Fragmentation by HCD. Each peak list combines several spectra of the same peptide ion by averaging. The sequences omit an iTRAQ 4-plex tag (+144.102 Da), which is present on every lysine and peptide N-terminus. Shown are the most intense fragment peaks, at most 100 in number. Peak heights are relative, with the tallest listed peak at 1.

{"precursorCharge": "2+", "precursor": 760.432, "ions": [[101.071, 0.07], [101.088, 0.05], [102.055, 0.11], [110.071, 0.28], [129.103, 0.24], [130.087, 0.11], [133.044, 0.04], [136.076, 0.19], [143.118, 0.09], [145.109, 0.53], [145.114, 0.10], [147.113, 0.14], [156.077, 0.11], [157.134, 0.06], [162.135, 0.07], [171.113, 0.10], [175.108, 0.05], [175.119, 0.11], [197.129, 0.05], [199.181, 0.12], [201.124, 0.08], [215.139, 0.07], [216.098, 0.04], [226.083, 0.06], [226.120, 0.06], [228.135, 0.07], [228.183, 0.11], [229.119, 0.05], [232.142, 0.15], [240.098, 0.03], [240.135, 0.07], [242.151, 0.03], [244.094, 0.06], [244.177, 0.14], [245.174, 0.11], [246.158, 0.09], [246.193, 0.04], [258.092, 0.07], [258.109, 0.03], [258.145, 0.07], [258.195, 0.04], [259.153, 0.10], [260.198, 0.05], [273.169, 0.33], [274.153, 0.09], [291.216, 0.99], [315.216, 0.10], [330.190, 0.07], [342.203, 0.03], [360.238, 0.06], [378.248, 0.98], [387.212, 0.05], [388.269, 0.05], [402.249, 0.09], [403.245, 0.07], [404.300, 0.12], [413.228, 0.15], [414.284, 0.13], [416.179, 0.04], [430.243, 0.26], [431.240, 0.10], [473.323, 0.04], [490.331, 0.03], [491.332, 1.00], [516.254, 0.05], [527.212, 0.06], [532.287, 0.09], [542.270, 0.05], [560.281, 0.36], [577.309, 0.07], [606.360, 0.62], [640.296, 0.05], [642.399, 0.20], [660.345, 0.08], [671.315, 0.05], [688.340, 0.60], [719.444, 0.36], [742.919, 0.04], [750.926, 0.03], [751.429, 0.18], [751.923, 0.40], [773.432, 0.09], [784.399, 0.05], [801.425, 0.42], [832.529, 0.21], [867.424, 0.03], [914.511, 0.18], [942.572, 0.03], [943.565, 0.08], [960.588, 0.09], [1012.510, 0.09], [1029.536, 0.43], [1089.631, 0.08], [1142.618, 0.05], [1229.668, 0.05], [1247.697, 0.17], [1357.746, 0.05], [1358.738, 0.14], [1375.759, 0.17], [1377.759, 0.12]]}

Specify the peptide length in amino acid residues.
Number of residues: 11.

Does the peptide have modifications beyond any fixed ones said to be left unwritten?
None to report.

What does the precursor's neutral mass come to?
Computed: 1518.849 Da. Method: (m/z − 1.00728) × 2.

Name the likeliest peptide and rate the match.
QGTEQLIDISK
Chance of being right: 0.99
Next best: none

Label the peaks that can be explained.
[(291.216, "y(1)"), (378.248, "y(2)"), (491.332, "y(3)"), (606.360, "y(4)"), (719.444, "y(5)"), (832.529, "y(6)"), (960.588, "y(7)"), (1089.631, "y(8)"), (1247.697, "y(10)"), (273.169, "b(1)"), (330.190, "b(2)"), (431.240, "b(3)"), (560.281, "b(4)"), (688.340, "b(5)"), (801.425, "b(6)"), (914.511, "b(7)"), (1029.536, "b(8)"), (1142.618, "b(9)"), (360.238, "y(2)-H2O"), (473.323, "y(3)-H2O"), (942.572, "y(7)-H2O"), (943.565, "y(7)-NH3"), (413.228, "b(3)-H2O"), (542.270, "b(4)-H2O"), (671.315, "b(5)-NH3"), (784.399, "b(6)-NH3"), (1012.510, "b(8)-NH3"), (245.174, "a(1)"), (403.245, "a(3)"), (532.287, "a(4)"), (660.345, "a(5)"), (773.432, "a(6)"), (751.429, "precursor-H2O++"), (751.923, "precursor-NH3++"), (201.124, "internal IS"), (229.119, "internal ID"), (240.098, "internal EQ-H2O"), (242.151, "internal QL"), (258.109, "internal EQ"), (342.203, "internal LID"), (416.179, "internal GTEQ"), (101.071, "Q immonium"), (102.055, "E immonium"), (145.109, "whole tag")]

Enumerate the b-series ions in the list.
b1, b2, b3, b4, b5, b6, b7, b8 and b9.

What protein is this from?
Cytoadherence-linked asexual protein 3.1 (CLAG3.1, O77310), residues 95 to 105.